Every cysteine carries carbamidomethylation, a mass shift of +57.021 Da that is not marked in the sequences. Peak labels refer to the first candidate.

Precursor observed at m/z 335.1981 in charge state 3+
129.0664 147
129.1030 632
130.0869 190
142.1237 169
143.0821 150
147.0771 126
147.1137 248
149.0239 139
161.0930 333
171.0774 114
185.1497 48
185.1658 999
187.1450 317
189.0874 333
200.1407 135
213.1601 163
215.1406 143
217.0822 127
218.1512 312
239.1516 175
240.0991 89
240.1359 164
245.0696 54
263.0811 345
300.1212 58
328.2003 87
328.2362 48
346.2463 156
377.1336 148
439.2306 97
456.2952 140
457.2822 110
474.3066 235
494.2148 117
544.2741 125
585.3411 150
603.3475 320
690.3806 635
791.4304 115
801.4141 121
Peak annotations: 147.11 = y1 +K; 218.15 = y2 +A; 346.25 = y3 +K; 474.31 = y4 +Q; 603.35 = y5 +E; 690.38 = y6 +S; 791.43 = y7 +T; 213.16 = b2 +VL; 129.10 = y1-H2O; 130.09 = y1-NH3; 200.14 = y2-H2O; 328.24 = y3-H2O; 456.30 = y4-H2O; 457.28 = y4-NH3; 585.34 = y5-H2O; 185.17 = a2; 161.09 = int. TS-CO; 171.08 = int. TS-H2O; 187.15 = int. LT-CO; 189.09 = int. TS; 215.14 = int. LT; 217.08 = int. SE; 328.20 = int. QKA
Best match: VLTSEQKAK
Confidence in the match: 0.99
Could also be: none in contention
Modifications: none
Calculated monoisotopic mass: 1002.5710 Da
Mass error: +1.5 ppm
Backbone bonds with an ion: 7 of 8
Protein: Uridine-cytidine kinase 2 (UCK2, Q9BZX2)
Location: 67-75
Protein's organism: Homo sapiens
Measured neutral mass: 1002.572 Da
Residues the ladder does not order: V1-L2

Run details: The sample was obtained from Homo sapiens. For digestion, trypsin was used. Spectra were acquired by HCD fragmentation.